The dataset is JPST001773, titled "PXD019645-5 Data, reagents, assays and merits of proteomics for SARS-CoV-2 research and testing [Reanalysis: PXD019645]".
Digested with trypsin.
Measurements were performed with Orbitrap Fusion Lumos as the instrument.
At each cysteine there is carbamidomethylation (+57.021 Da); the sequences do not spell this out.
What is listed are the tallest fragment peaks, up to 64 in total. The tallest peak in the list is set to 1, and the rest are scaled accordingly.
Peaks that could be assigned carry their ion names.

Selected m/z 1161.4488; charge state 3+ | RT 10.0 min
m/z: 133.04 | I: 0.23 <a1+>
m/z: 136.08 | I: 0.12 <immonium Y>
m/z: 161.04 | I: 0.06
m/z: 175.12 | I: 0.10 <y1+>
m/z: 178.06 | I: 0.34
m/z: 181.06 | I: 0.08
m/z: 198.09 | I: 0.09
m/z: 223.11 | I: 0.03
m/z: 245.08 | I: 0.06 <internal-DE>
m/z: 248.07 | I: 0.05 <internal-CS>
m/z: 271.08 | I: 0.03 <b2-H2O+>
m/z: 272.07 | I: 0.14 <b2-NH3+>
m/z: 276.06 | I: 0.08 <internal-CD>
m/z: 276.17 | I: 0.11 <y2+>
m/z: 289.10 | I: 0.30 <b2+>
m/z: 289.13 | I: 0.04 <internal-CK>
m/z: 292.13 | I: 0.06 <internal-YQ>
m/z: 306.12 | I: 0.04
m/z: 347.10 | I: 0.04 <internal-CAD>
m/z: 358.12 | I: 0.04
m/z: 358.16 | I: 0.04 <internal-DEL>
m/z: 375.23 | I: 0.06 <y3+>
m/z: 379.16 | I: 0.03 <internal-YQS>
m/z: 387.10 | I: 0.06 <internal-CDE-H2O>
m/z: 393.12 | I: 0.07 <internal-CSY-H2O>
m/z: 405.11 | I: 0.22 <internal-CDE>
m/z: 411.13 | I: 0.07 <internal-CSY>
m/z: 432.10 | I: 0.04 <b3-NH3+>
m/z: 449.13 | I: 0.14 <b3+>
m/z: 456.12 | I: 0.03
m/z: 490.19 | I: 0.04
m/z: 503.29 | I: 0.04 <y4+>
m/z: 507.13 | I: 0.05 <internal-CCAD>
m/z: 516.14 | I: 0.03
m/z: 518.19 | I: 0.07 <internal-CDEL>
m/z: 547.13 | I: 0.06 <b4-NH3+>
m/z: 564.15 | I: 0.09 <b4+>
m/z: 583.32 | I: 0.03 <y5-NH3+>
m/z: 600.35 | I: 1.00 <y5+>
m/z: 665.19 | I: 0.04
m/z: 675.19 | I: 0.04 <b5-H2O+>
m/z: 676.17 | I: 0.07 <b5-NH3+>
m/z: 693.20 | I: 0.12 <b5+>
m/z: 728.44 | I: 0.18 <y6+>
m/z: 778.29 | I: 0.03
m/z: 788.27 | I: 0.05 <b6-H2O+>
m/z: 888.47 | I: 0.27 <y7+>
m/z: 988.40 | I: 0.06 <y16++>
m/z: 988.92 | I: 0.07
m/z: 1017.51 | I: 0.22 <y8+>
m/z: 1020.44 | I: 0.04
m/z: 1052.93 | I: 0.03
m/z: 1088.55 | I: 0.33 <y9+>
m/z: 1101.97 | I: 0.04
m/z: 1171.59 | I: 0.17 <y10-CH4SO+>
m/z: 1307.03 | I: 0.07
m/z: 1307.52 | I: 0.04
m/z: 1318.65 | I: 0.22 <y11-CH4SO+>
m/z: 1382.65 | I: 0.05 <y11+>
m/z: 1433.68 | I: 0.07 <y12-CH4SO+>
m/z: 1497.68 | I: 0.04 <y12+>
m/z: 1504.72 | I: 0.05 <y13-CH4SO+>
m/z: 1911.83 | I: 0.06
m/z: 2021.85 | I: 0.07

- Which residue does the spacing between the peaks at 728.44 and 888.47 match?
  gap=160.03; residue=cysteine (C) with carbamidomethylation; residue mass=160.03

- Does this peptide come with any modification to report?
  Yes, it bears oxidation on M18.

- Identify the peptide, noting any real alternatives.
  #1 CQCDELCSYYQSCCADFM(ox)AECKPQVTR, 99%

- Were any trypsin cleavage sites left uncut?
  None were missed.

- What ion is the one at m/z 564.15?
  m/z 564.15: b4+, the first 4 residues (CQCD), charge 1+.

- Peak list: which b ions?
  b2, b3, b4 and b5.